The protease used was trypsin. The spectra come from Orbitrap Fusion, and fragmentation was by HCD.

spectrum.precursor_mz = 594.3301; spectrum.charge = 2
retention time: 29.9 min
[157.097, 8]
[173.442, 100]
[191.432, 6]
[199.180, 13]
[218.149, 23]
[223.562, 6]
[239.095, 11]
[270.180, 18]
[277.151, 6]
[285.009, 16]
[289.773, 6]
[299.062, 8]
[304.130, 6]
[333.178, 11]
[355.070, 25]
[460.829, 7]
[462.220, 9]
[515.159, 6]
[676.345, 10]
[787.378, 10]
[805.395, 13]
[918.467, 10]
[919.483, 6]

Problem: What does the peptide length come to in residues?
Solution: Its length is 11 residues.

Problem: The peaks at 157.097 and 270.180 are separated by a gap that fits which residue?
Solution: Gap: 113.083 | Match: leucine or isoleucine (L/I) | Residue mass: 113.084

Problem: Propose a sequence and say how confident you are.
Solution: GVLLETLEN(deam)AK
ID confidence: very high

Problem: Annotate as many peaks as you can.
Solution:
ion	m/z
y2	218.15
b3	270.18
y7	805.40
y3	333.18
y8	918.47
y6	676.35
y7-18	787.38
y4	462.22
b2	157.10